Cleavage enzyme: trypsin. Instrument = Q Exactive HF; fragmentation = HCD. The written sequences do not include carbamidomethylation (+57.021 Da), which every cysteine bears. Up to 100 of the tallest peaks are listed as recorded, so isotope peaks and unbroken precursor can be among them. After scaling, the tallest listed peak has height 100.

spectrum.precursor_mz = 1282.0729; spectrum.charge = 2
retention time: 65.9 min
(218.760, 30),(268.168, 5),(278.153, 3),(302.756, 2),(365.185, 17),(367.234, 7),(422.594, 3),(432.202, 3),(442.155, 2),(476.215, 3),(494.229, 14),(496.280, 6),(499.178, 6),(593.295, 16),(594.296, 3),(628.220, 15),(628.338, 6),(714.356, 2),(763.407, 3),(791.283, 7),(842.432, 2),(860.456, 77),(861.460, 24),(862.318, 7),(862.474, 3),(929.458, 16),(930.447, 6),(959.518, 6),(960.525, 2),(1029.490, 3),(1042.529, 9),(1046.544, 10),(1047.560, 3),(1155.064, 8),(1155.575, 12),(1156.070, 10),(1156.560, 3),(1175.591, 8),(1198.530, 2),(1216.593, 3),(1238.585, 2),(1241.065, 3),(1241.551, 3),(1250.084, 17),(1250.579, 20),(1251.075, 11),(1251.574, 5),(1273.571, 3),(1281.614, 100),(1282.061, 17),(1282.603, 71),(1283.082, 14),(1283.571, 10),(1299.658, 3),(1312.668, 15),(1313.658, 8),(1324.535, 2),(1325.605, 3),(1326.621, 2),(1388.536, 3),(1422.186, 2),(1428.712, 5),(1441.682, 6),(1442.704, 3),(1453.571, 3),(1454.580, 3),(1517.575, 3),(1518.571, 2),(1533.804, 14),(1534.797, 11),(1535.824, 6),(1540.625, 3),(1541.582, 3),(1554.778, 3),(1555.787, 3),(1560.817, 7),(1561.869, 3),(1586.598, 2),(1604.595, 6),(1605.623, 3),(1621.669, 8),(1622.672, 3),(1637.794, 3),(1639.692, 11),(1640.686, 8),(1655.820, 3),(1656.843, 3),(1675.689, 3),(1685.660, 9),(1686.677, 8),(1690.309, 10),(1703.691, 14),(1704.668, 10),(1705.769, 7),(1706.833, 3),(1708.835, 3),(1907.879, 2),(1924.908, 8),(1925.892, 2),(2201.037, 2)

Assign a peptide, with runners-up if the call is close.
(pyro)-QNTDGEYAM(ox)LEHESVPGIVESMK
Certainty: 99%

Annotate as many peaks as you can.
860.456 = y8 | 861.460 = y8 iso1 | 365.185 = y3 | 1282.061 = p²⁺ | 593.295 = y5 | 628.220 = b6 | 1312.668 = y12 | 494.229 = y4 | 1703.691 = b15 | 1639.692 = b15-CH4SO | 1046.544 = y10 | 1685.660 = b15-H2O | 1686.677 = b15-H2O iso1 | 1175.591 = y11 | 1640.686 = b15-CH4SO iso1 | 862.318 = b8 | 791.283 = b7 | 367.234 = int VPGI | 959.518 = y9 | 1441.682 = y13 | 1604.595 = b14 | 499.178 = b5 | 278.153 = y2 | 1554.778 = y14 | 1675.689 = a15 | 1273.571 = p-NH3²⁺ | 476.215 = y4-H2O | 763.407 = y7 | 1517.575 = b13 | 594.296 = y5 iso1 | 1540.625 = b14-CH4SO | 1555.787 = y14 iso1 | 1388.536 = b12 | 1518.571 = b13 iso1 | 842.432 = y8-H2O | 1586.598 = b14-H2O | 1324.535 = b12-CH4SO | 960.525 = y9 iso1 | 442.155 = b4

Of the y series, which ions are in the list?
y2, y3, y4, y5, y7, y8, y9, y10, y11, y12, y13 and y14.

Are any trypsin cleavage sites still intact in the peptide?
Count: 0.